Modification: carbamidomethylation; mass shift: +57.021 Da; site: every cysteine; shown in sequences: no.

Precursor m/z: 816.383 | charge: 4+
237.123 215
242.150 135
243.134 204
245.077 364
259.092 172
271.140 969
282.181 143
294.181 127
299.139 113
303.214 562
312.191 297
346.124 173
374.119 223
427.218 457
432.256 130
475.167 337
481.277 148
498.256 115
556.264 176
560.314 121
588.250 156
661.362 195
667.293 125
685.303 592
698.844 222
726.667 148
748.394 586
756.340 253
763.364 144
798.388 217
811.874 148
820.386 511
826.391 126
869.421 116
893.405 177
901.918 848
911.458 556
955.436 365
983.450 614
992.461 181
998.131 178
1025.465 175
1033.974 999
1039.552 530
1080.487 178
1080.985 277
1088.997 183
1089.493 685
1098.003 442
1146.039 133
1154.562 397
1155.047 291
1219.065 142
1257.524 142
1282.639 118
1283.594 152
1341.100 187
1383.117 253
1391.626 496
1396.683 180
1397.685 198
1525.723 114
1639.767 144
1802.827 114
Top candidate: AQAPITDEEIQTYYNENQDKYSTQEKR (99%)
PTMs: none; Elemental formula: C139H212N38O53; Monoisotopic mass: 3261.5062 Da; Bond coverage: 21 of 26; From protein: Periplasmic chaperone PpiD (VSAL_I0823, B6EHK8); Location: 245-271; Taxon: Aliivibrio salmonicida
Fragment ions:
242.150: IQ internal
243.134: EI internal
245.077: DE internal
259.092: EE internal
271.140: b3
282.181: API internal
294.181: PIT-H2O internal
303.214: y2
312.191: PIT internal
346.124: TDE internal
374.119: DEE internal
427.218: PITD internal
432.256: y3
475.167: TDEE internal
481.277: b5
556.264: PITDE internal
560.314: y4
661.362: y5
685.303: PITDEE internal
698.844: y11²⁺
748.394: y6
763.364: y12²⁺
811.874: prec-H2O⁴⁺
820.386: y13²⁺
826.391: b8
893.405: y14-NH3²⁺
901.918: y14²⁺
911.458: y7
955.436: b9
983.450: y15²⁺
998.131: y24³⁺
1025.465: y16-NH3²⁺
1033.974: y16²⁺
1039.552: y8
1088.997: y17-H2O²⁺
1089.493: y17-NH3²⁺
1098.003: y17²⁺
1146.039: y18-NH3²⁺
1219.065: y19²⁺
1282.639: y10
1283.594: y20²⁺
1341.100: y21²⁺
1383.117: y22-NH3²⁺
1391.626: y22²⁺
1396.683: y11
1397.685: y11 13C
1525.723: y12
1639.767: y13
1802.827: y14

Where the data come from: The sample was obtained from Aliivibrio salmonicida LFI1238. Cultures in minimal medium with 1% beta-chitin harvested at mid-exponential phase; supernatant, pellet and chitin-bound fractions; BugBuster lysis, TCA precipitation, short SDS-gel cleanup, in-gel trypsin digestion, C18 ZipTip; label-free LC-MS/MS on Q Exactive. Sample conditions: strain: LFI1238; medium: minimal medium with 1% beta-chitin as sole carbon source; time: mid-exponential phase. The peptides come from proteins digested with trypsin. Run on Q Exactive, fragmented with HCD.